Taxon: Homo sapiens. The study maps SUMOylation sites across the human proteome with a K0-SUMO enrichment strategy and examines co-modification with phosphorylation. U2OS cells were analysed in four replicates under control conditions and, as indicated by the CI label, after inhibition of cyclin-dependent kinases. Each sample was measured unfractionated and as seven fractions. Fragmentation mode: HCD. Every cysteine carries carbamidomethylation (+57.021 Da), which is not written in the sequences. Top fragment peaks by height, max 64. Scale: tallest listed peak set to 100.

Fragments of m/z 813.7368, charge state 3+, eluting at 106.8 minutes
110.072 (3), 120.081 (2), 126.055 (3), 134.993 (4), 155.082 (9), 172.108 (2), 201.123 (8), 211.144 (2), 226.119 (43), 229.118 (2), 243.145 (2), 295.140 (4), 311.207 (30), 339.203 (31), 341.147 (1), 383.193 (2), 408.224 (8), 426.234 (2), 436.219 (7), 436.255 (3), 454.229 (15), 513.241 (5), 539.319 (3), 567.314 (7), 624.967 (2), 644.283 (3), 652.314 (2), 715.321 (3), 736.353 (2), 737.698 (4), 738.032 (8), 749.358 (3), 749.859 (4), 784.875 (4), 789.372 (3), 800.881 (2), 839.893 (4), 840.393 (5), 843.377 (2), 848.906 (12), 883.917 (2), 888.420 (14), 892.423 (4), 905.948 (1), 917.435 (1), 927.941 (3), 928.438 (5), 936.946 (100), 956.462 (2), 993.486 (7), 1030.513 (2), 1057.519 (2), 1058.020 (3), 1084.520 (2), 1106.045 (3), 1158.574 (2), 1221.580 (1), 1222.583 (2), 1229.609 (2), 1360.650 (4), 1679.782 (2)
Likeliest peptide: DLPGAIPPPMSAAHQLQAMHAQSA
Confidence: 0.99
Matched intensity: 74%; Cleavages seen: 14 of 23; Taxon: Homo sapiens; Residues the ladder does not order: D1-L2, P9-A13, H20-A24
Peak identities: y(5) at 513.241, y(6) at 644.283, y(7) at 715.321, y(8) at 843.377, y(9) at 956.462, y(10) at 1084.520, y(11) at 1221.580, y(16) 2+ at 839.893, y(17) 2+ at 888.420, y(18) 2+ at 936.946, y(19) 2+ at 993.486, y(21) 2+ at 1057.519, y(22) 2+ at 1106.045, y(22) 3+ at 737.698, b(2) at 229.118, b(4) at 383.193, b(5) at 454.229, b(6) at 567.314, y(18)-H2O 2+ at 927.941, y(18)-NH3 2+ at 928.438, b(5)-H2O at 436.219, a(2) at 201.123, a(5) at 426.234, a(6) at 539.319, int PG at 155.082, int LP at 211.144, int PGA at 226.119, int LPGA at 339.203, int PGAIP at 436.255, immonium H at 110.072, y(22) 3+ isotope at 738.032, y(16) 2+ isotope at 840.393, y(21) 2+ isotope at 1058.020